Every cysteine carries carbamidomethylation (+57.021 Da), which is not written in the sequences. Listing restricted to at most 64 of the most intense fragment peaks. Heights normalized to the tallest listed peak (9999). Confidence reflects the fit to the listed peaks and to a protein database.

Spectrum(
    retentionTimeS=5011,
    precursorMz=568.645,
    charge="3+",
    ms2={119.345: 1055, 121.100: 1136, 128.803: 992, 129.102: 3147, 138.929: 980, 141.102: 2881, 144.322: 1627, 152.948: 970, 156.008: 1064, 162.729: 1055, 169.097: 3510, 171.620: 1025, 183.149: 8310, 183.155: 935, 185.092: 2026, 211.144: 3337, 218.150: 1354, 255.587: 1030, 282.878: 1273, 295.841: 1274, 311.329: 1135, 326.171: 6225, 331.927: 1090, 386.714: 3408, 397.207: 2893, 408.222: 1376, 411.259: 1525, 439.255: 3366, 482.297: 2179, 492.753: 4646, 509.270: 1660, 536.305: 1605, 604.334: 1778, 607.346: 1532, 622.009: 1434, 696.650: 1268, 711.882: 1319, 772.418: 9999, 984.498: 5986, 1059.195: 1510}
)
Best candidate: APLDIPIPDPAKEEAK
Est. probability: 99%
Modifications: none | Elemental formula: C77H126N18O25 | Calculated mass: 1702.9142 Da | Share of listed intensity explained: 71% | Bond coverage: 8 of 15 | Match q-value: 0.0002 | Source protein: Proteasome activator complex subunit 1 (PSME1, A0A671VJV3) | Location: 82-97 | Taxon: Sparus aurata | Neutral mass: 1702.913 Da
Assignments:
- y2, 218.15
- y5, 604.33
- y7, 772.42
- y7^2, 386.71
- y9, 984.50
- y9^2, 492.75
- y13^2, 711.88
- b2, 169.10
- b4, 397.21
- b6, 607.35
- y1-H2O, 129.10
- a2, 141.10
- internal PL-CO, 183.15
- internal PL, 211.14
- internal PLD, 326.17
- internal PLDI, 439.26
- internal PDPAK, 509.27
- internal PLDIP, 536.31

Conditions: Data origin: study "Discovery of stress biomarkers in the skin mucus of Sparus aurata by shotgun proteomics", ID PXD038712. Biological source: Sparus aurata. Experimental condition: material: skin mucus; treatment: hypoxia. The protein sample was treated with trypsin for digestion. The instrument in this experiment was Q Exactive.